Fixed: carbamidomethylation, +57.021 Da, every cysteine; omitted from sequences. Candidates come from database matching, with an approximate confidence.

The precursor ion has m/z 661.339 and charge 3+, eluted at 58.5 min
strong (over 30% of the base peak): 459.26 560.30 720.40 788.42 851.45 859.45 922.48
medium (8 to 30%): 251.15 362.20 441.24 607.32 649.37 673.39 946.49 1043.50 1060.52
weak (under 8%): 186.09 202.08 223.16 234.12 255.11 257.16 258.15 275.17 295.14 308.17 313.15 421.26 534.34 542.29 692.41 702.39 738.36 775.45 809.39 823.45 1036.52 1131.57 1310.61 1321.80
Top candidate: LHGLLDAMANSADLTPSQK
ID confidence: confident
Modifications: none
Formula: C84H140N24O29S
Explained intensity: 93%
Cleavages seen: 16 of 18
Protein's organism: Sordaria macrospora
Ions assigned: AN internal = 186.09 | NS internal = 202.08 | a2 = 223.16 | b2 = 251.15 | y2-H2O = 257.16 | y2-NH3 = 258.15 | y2 = 275.17 | PSQ-H2O internal = 295.14 | b3 = 308.17 | PSQ internal = 313.15 | y3 = 362.20 | b4 = 421.26 | y4-H2O = 441.24 | y4 = 459.26 | b5 = 534.34 | y5-H2O = 542.29 | y5 = 560.30 | b6 = 649.37 | y6 = 673.39 | a7 = 692.41 | b7-H2O = 702.39 | b7 = 720.40 | y7 = 788.42 | a8 = 823.45 | b8 = 851.45 | y8 = 859.45 | b9 = 922.48 | y9 = 946.49 | b10 = 1036.52 | y10-NH3 = 1043.50 | y10 = 1060.52 | y11 = 1131.57

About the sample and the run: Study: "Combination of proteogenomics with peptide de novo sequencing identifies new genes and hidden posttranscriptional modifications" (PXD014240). Organism of origin: Sordaria macrospora. The sample: strain: R19027 (wild type); genotype: wild type; genome: PRJNA391581; material: mycelium; time: 7 days; medium: BMM liquid medium; method: trypsin digestion, pH 8. Digestion protease: trypsin.